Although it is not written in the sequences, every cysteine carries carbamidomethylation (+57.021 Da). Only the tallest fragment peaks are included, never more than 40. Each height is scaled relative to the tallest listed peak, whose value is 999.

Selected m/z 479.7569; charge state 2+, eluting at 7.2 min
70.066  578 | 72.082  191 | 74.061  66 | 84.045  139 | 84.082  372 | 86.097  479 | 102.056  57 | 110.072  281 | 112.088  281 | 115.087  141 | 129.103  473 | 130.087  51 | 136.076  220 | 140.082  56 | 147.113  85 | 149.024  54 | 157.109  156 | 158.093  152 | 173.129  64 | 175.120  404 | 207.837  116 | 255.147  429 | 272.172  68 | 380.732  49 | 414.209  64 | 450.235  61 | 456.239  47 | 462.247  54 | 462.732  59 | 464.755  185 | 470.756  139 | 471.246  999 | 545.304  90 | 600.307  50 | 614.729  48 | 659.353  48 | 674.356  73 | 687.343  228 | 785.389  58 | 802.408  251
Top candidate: RQEVSSPR - 0.99
PTMs: none | Chemical formula: C38H67N15O14 | Precursor error: +0.1 ppm | Backbone bonds with an ion: 6 of 7 | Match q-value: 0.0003 | Organism: Homo sapiens | Measured neutral mass: 957.499 Da
Assignments:
70.066  578 immonium P | 72.082  191 immonium V | 74.061  66 ? | 84.045  139 immonium E-H2O | 84.082  372 ? | 86.097  479 ? | 102.056  57 immonium E | 110.072  281 ? | 112.088  281 immonium R-NH3 | 115.087  141 ? | 129.103  473 ? | 130.087  51 ? | 136.076  220 ? | 140.082  56 ? | 147.113  85 ? | 149.024  54 ? | 157.109  156 y1-H2O | 158.093  152 y1-NH3 | 173.129  64 ? | 175.120  404 y1 | 207.837  116 ? | 255.147  429 y2-NH3 | 272.172  68 y2 | 380.732  49 ? | 414.209  64 b3 | 450.235  61 ? | 456.239  47 ? | 462.247  54 ? | 462.732  59 ? | 464.755  185 ? | 470.756  139 precursor-H2O++ | 471.246  999 precursor-NH3++ | 545.304  90 y5 | 600.307  50 b5 | 614.729  48 ? | 659.353  48 ? | 674.356  73 y6 | 687.343  228 b6 | 785.389  58 y7-NH3 | 802.408  251 y7

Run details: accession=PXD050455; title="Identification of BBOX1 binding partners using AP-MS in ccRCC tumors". The specimen is from Homo sapiens. The sample: material: cell-derived xenograft tumor; extract: HA-agarose immunoprecipitate, tryptic digest. Proteolysis: trypsin. Acquired on Q Exactive HF with HCD.